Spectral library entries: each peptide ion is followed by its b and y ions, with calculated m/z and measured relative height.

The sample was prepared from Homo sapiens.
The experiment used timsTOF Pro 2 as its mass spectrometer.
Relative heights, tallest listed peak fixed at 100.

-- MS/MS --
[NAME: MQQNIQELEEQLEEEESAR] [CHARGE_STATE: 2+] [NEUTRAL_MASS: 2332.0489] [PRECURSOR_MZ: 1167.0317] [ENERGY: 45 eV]
Ion m/z | Abund [%] | label
---: | ---: | ---:
333.188 | 89.4 | y3
388.165 | 66.7 | b3
462.231 | 33.3 | y4
502.208 | 74.7 | b4
591.273 | 30.7 | y5
615.292 | 64.0 | b5
720.316 | 32.0 | y6
743.350 | 37.3 | b6
849.358 | 100.0 | y7
872.393 | 42.7 | b7
962.443 | 36.0 | y8
1090.501 | 32.0 | y9
1219.544 | 86.7 | y10
1243.562 | 32.0 | b10
1348.586 | 14.7 | y11
1371.621 | 28.0 | b11
1461.670 | 49.3 | y12
1590.713 | 14.7 | y13
1613.748 | 13.3 | b13

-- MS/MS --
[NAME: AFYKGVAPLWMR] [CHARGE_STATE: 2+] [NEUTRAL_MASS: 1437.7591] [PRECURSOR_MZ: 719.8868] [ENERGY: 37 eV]
Ion m/z | Abund [%] | label
---: | ---: | ---:
382.176 | 19.1 | b3
492.239 | 21.7 | y3
510.271 | 28.7 | b4
567.293 | 17.2 | b5
666.361 | 34.4 | b6
702.376 | 15.9 | y5
737.398 | 8.3 | b7
773.413 | 100.0 | y6
872.481 | 22.3 | y7
929.503 | 57.3 | y8
1057.598 | 7.0 | y9
1220.661 | 8.3 | y10

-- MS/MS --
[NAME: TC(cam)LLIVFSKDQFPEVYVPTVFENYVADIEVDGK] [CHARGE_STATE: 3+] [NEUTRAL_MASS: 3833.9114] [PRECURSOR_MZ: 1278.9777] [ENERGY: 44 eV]
Ion m/z | Abund [%] | label
---: | ---: | ---:
319.161 | 57.5 | y3
418.230 | 43.8 | y4
488.254 | 66.3 | b4
547.272 | 45.0 | y5
589.318 | 35.0 | b10^2
601.338 | 70.0 | b5
660.356 | 37.5 | y6
775.383 | 62.5 | y7
775.408 | 12.5 | b13^2
839.929 | 92.5 | b14^2
846.420 | 13.7 | y8
889.463 | 63.8 | b15^2
898.441 | 85.0 | y16^2
934.507 | 31.2 | b8
945.489 | 66.3 | y9
947.975 | 43.8 | y17^2
970.995 | 96.2 | b16^2
1020.529 | 100.0 | b17^2
1062.602 | 12.5 | b9
1108.552 | 12.5 | y10
1192.089 | 13.7 | y21^2
1265.623 | 73.7 | y22^2
1445.722 | 36.3 | b24^2
1452.755 | 27.5 | b12
1494.729 | 16.2 | y26^2
1498.706 | 47.5 | y13
1530.775 | 33.7 | b26^2
1549.808 | 27.5 | b13
1597.774 | 31.2 | y14
1698.822 | 28.8 | y15

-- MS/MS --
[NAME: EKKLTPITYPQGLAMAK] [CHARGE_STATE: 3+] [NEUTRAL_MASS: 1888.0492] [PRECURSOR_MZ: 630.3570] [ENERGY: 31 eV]
Ion m/z | Abund [%] | label
---: | ---: | ---:
408.226 | 16.2 | y8^2
456.282 | 33.8 | b8^2
489.758 | 48.5 | y9^2
533.312 | 69.1 | y5
600.372 | 14.7 | b5
718.392 | 69.1 | y7
810.508 | 16.2 | b7
815.444 | 100.0 | y8
816.463 | 22.1 | y15^2
911.556 | 30.9 | b8
1074.619 | 32.3 | b9
1079.555 | 29.4 | y10

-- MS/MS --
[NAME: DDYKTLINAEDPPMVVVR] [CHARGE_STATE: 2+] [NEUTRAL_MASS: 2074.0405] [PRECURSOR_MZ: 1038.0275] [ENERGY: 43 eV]
Ion m/z | Abund [%] | label
---: | ---: | ---:
373.256 | 27.0 | y3
522.219 | 67.6 | b4
623.267 | 29.7 | b5
736.351 | 100.0 | b6
797.470 | 83.8 | y7
849.435 | 89.2 | b7
912.497 | 56.7 | y8
1041.540 | 64.8 | y9
1226.620 | 37.8 | y11
1278.585 | 27.0 | b11
1339.704 | 62.2 | y12

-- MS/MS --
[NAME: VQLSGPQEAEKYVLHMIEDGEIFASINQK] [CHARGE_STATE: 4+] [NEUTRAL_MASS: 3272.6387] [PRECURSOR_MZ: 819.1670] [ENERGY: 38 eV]
Ion m/z | Abund [%] | label
---: | ---: | ---:
147.113 | 62.6 | y1
228.134 | 33.0 | b2
341.218 | 100.0 | b3
389.214 | 73.6 | y3
404.222 | 59.3 | y7^2
502.298 | 37.4 | y4
553.796 | 49.4 | y10^2
582.325 | 64.8 | b6
589.330 | 86.8 | y5
660.367 | 56.1 | y6
807.436 | 50.5 | y7
840.441 | 46.1 | b15^2
1106.584 | 24.2 | y10
1177.570 | 72.5 | b21^2
1218.117 | 14.3 | y21^2
1234.112 | 41.7 | b22^2
1282.639 | 11.0 | y22^2
1429.732 | 11.0 | b13
1463.738 | 31.9 | y13
1467.221 | 31.9 | y26^2